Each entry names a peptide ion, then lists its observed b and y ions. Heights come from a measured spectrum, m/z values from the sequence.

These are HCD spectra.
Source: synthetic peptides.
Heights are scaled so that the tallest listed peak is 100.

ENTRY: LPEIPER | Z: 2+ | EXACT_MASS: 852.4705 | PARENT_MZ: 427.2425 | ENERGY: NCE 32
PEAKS
175.119|19 y1
211.144|7 b2
257.653|1 y4 2+
304.162|1 y2
322.174|1 y5 2+
340.187|23 b3
370.701|100 y6 2+
401.214|81 y3
453.271|1 b4
514.298|71 y4
643.341|83 y5
740.394|45 y6
END

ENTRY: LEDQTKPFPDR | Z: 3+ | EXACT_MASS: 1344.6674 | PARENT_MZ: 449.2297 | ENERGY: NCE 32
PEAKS
175.119|21 y1
194.103|1 y3 2+
243.134|12 b2
267.637|1 y4 2+
290.146|1 y2
316.164|4 y5 2+
358.161|2 b3
380.211|5 y6 2+
387.199|22 y3
430.735|2 y7 2+
494.764|4 y8 2+
534.267|7 y4
552.278|22 y9 2+
587.267|1 b5
616.799|20 y10 2+
631.320|100 y5
759.415|8 y6
860.462|9 y7
988.521|1 y8
END

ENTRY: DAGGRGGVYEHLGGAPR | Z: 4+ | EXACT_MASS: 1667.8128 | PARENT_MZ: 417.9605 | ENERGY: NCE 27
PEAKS
175.119|3 y1
187.071|10 b2
272.172|1 y2
285.672|1 y6 2+
333.838|1 y9 3+
354.201|7 y7 2+
400.230|4 y4
418.722|4 y8 2+
457.215|22 b5
457.252|38 y5
475.916|7 y14 3+
494.924|100 y15 3+
500.254|9 y9 2+
518.603|11 y16 3+
549.788|1 y10 2+
570.336|18 y6
606.810|2 y12 2+
670.327|1 b8
707.395|2 y7
713.371|1 y14 2+
END

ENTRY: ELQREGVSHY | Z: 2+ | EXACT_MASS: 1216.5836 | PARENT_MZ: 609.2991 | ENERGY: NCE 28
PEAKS
182.081|3 y1
243.134|2 b2
319.140|43 y2
406.172|26 y3
406.717|2 b7 2+
450.233|2 b8 2+
488.236|7 y8 2+
518.762|89 b9 2+
527.294|5 b4
544.778|17 y9 2+
562.262|7 y5
656.336|7 b5
691.305|4 y6
713.358|5 b6
812.426|48 b7
847.406|6 y7
899.458|100 b8
975.464|11 y8
1036.517|8 b9
END

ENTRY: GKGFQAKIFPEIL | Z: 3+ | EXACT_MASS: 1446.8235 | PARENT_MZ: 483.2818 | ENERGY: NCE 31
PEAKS
132.102|100 y1
186.124|26 b2
245.186|43 y2
471.281|8 y4
489.282|41 b9 2+
518.272|9 b5
537.808|15 b10 2+
602.330|68 b11 2+
603.350|18 y10 2+
658.872|17 b12 2+
717.404|5 b7
830.488|12 b8
977.557|29 b9
1203.652|7 b11
END

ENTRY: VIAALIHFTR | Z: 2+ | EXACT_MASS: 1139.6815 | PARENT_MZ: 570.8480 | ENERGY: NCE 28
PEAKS
175.119|6 y1
213.160|49 b2
276.167|6 y2
284.197|28 b3
337.193|4 y5 2+
355.234|29 b4
393.735|9 y6 2+
423.235|15 y3
429.253|21 y7 2+
464.772|84 y8 2+
468.318|17 b5
521.314|30 y9 2+
560.294|51 y4
581.402|5 b6
673.378|46 y5
718.461|5 b7
786.462|29 y6
857.499|29 y7
865.529|2 b8
928.536|100 y8
966.577|1 b9
1041.620|5 y9
END

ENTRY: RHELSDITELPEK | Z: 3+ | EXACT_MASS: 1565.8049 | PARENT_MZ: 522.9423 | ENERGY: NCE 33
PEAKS
147.113|15 y1
147.587|2 b2 2+
187.108|2 y3 2+
212.109|13 b3 2+
268.651|13 b4 2+
276.155|6 y2
294.167|12 b2
312.167|14 b5 2+
358.695|2 y6 2+
369.680|68 b6 2+
373.208|78 y3
423.210|31 b3
426.222|2 b7 2+
476.746|2 b8 2+
486.292|26 y4
536.294|11 b4
541.267|1 b9 2+
615.335|17 y5
623.326|9 b5
716.383|56 y6
738.353|100 b6
829.467|8 y7
851.437|11 b7
944.494|6 y8
1031.526|8 y9
1081.527|5 b9
END

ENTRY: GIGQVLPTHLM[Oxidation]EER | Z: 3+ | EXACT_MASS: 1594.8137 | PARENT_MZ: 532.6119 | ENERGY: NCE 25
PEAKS
171.113|27 b2
175.119|1 y1
228.134|5 b3
304.162|4 y2
347.165|1 y5 2+
356.193|6 b4
415.695|2 y6 2+
433.204|1 y3
452.256|1 b9 2+
455.261|6 b5
466.219|2 y7 2+
514.745|77 y8 2+
568.345|2 b6
571.287|75 y9 2+
580.240|1 y4
620.821|63 y10 2+
684.851|6 y11 2+
693.324|2 y5
713.361|100 y12 2+
830.383|2 y6
931.430|1 y7
1028.483|13 y8
1141.567|1 y9
1240.635|1 y10
END

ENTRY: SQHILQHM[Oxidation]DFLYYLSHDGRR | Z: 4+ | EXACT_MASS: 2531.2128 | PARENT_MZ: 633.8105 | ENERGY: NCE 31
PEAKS
130.085|8 y3 3+
175.119|43 y1
194.624|42 y3 2+
216.098|54 b2
320.667|5 y5 2+
353.157|59 b3
388.242|20 y3
422.725|31 b7 2+
466.241|35 b4
496.243|9 b8 2+
502.257|21 y8 2+
553.756|7 b9 2+
579.325|18 b5
583.789|52 y9 2+
609.286|40 y14 3+
627.290|6 b10 2+
640.327|58 y5
640.331|58 y10 2+
689.667|39 y16 3+
707.383|32 b6
713.865|68 y11 2+
727.359|35 y6
727.362|35 y17 3+
771.378|100 y12 2+
773.048|61 y18 3+
844.896|55 y13 2+
913.426|24 y14 2+
1033.997|23 y16 2+
END

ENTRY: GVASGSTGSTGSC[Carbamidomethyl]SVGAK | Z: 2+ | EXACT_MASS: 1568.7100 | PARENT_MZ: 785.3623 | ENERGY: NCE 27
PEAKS
147.113|13 y1
157.097|27 b2
218.150|6 y2
228.134|32 b3
275.171|55 y3
315.166|19 b4
372.188|9 b5
374.240|7 y4
459.220|12 b6
461.272|10 y5
556.256|6 y12 2+
560.267|9 b7
617.289|5 b8
621.302|13 y6
628.283|9 y14 2+
671.799|40 y15 2+
704.321|5 b9
707.317|52 y16 2+
708.334|16 y7
765.356|51 y8
866.404|43 y9
953.436|38 y10
1010.457|100 y11
1111.505|62 y12
1198.537|34 y13
1255.558|49 y14
1342.590|28 y15
1413.627|11 y16
END

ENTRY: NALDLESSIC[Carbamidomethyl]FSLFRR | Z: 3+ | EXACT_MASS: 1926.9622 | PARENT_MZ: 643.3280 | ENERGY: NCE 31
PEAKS
175.119|6 y1
186.087|24 b2
299.171|13 b3
414.198|5 b4
527.282|1 b5
593.313|5 y9 2+
636.830|27 y10 2+
701.351|29 y11 2+
757.893|48 y12 2+
815.406|100 y13 2+
871.948|79 y14 2+
907.467|8 y15 2+
END

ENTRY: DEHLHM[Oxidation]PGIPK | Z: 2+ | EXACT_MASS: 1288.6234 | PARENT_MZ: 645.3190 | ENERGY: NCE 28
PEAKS
147.113|35 y1
244.166|100 y2
382.136|17 b3
467.198|12 b8 2+
495.220|13 b4
511.324|12 y5
523.284|24 y9 2+
572.266|4 b10 2+
587.805|11 y10 2+
632.279|5 b5
658.359|6 y6
779.314|19 b6
795.418|25 y7
908.502|11 y8
1046.472|55 b9
END

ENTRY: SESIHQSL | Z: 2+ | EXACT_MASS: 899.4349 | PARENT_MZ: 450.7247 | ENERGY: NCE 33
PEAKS
110.071|51 imm. H
132.102|53 y1
217.082|100 b2
219.134|16 y2
304.114|10 b3
347.193|16 y3
385.177|5 b7 2+
407.209|5 y7 2+
484.251|88 y4
554.257|16 b5
597.336|9 y5
682.315|11 b6
684.367|74 y6
769.348|11 b7
813.410|8 y7
END